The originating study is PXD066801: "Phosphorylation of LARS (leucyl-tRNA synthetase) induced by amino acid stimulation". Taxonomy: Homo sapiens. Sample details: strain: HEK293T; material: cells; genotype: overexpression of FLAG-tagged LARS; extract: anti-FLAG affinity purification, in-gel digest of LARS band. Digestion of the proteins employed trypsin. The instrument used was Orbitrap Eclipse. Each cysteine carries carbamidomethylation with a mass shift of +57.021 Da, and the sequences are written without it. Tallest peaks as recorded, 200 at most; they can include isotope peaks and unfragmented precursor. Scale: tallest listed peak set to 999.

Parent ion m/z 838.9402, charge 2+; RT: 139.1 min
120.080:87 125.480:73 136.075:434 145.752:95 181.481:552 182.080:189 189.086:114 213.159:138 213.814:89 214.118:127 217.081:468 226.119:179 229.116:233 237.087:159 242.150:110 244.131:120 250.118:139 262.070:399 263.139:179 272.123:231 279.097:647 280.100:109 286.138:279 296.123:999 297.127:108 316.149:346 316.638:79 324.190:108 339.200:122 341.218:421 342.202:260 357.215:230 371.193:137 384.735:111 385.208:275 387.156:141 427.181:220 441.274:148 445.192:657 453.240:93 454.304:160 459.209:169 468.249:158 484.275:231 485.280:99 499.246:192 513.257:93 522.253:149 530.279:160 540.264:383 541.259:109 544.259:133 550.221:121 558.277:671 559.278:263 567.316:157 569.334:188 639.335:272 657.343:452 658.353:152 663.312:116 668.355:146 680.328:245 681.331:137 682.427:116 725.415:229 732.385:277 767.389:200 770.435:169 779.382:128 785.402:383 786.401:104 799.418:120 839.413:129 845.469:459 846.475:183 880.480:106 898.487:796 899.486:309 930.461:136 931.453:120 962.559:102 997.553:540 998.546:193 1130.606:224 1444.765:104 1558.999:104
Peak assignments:
ion	m/z
y1 +Y	182.080
y2 +N	296.123
y6	680.328
y7 +V	779.382
b2 +SE	217.081
b3 +V	316.149
b4 +E	445.192
b5 +L	558.277
b6 +V	657.343
b7 +Q	785.402
b8 +L	898.487
b9 +V	997.553
y2-NH3	279.097
b4-H2O	427.181
b5-H2O	540.264
b6-H2O	639.335
b7-H2O	767.389
b8-H2O	880.480
a2	189.086
a5	530.279
int LV	213.159
int VN	214.118
int EV	229.116
int QL	242.150
int DGV	272.123
int IDG	286.138
int VEL-H2O	324.190
int LVQ	341.218
int VEL	342.202
int VIDG	385.208
int LVQL	454.304
imm Y	136.075
y2-NH3 isotope	280.100
y2 isotope	297.127
b5 isotope	559.278
y6 isotope	681.331
b7 isotope	786.401
b8 isotope	899.486
Ranking:
1. SEVELVQLVIDGVNY (more likely than not, 75%)
2. SEVELVQIVIDGVNY (less likely, 25%)
Observed mass: 1675.866 Da